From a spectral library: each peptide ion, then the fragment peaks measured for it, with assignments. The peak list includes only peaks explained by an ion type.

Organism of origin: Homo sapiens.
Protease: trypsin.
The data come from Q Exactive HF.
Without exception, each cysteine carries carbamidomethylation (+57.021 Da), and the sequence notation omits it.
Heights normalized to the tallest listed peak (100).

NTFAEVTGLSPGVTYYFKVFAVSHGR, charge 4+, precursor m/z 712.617
175.120 = 19.2 (y_1+)
188.103 = 27.8 (a_2+)
216.097 = 45.9 (b_2+)
232.138 = 13.2 (y_2+)
242.114 = 19.8 (internal SPG)
254.150 = 31.1 (internal PGV)
258.145 = 27.1 (internal VTG)
341.180 = 14.0 (internal SPGV)
345.151 = 17.6 (b_3-H2O+)
363.164 = 24.9 (b_3+)
456.230 = 47.7 (y_4+)
555.301 = 24.5 (y_5+)
609.992 = 18.7 (y_16+++)
626.341 = 50.4 (y_6+)
655.861 = 18.2 (y_11++)
737.388 = 23.1 (y_12++)
773.418 = 71.6 (y_7+)
787.900 = 29.8 (y_13++)
788.399 = 35.9 (y_13++ isotope)
802.387 = 12.7 (b_8-H2O+)
803.364 = 18.0 (b_8-NH3+)
820.396 = 10.6 (b_8+)
855.454 = 11.4 (y_8-NH3+)
865.941 = 42.4 (y_15++)
872.470 = 74.4 (y_8+)
914.476 = 100.0 (y_16++)
957.994 = 29.9 (y_17++)
1000.554 = 43.4 (y_9+)
1014.548 = 11.0 (y_18++)
1473.737 = 15.4 (y_12+)
1574.780 = 18.1 (y_13+)
How sure: very high, 99%

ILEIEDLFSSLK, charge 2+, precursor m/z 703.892
147.113 = 31.4 (y_1+)
199.181 = 100.0 (a_2+)
227.175 = 67.9 (b_2+)
260.196 = 9.5 (y_2+)
339.201 = 52.4 (y_6-NH3++)
347.225 = 8.8 (y_3+)
356.216 = 27.4 (b_3+)
358.158 = 11.7 (internal IED)
396.224 = 13.7 (y_7-H2O++)
434.255 = 25.9 (y_4+)
581.323 = 23.3 (y_5+)
647.345 = 11.3 (y_11++)
694.402 = 14.7 (y_6+)
809.435 = 14.0 (y_7+)
938.470 = 25.7 (y_8+)
1051.570 = 26.2 (y_9+)
1162.572 = 10.8 (y_10-H2O+)
1180.606 = 29.2 (y_10+)
How sure: very high, 99%

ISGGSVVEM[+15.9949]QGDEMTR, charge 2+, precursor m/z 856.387
173.128 = 21.0 (a_2+)
175.121 = 20.0 (y_1+)
289.113 = 32.4 (internal SGGS)
315.166 = 19.1 (b_4+)
384.189 = 20.6 (b_5-H2O+)
536.256 = 38.9 (y_4+)
708.299 = 71.7 (y_6+)
819.340 = 26.5 (y_7-NH3+)
836.366 = 28.6 (y_7+)
919.390 = 40.7 (y_8-CH4SO+)
983.378 = 61.4 (y_8+)
1048.438 = 100.0 (y_9-CH4SO+)
1112.435 = 76.7 (y_9+)
1211.507 = 66.2 (y_10+)
How sure: very high, 99%